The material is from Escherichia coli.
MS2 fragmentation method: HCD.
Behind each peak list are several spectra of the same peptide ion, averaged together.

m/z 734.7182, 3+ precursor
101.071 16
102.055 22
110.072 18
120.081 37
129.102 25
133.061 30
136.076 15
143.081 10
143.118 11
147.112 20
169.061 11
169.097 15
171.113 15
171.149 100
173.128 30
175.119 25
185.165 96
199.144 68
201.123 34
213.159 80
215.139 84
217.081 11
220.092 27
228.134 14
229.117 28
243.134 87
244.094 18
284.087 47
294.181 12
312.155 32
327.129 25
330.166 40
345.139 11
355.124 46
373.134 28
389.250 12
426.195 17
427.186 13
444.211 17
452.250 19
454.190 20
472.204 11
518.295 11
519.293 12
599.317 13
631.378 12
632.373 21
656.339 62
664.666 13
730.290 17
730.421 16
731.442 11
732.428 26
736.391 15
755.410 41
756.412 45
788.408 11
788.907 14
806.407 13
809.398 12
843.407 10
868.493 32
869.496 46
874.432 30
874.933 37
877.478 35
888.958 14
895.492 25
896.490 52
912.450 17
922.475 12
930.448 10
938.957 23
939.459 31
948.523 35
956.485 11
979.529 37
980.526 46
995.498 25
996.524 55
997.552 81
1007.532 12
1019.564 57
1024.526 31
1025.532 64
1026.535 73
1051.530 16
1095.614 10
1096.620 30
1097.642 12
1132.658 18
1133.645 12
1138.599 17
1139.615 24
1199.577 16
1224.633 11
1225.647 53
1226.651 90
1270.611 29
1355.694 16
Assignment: IVIEGDGEEQIAAFAENLRK (prob. 99%)
Modifications: none
Theoretical neutral mass: 2201.1328 Da
Species: Escherichia coli
Order not shown by the fragments: I1-V2, G5-D6, G7-Q10, A15-R19
Marked peaks:
a2: 185.165
b2: 213.159
y9: 1019.564
imm(F): 120.081
y16²⁺ M+1: 874.933
y8: 948.523
y7: 877.478
y17²⁺ M+1: 939.459
y16²⁺: 874.432
y18²⁺: 995.498
y1-H2O: 129.102
y17²⁺: 938.957
imm(E): 102.055
y1: 147.112
y10: 1132.658
imm(Q): 101.071
y6: 730.421
y14²⁺ M+1: 788.907
y10 M+1: 1133.645
y14²⁺: 788.408
y17-NH3²⁺: 930.448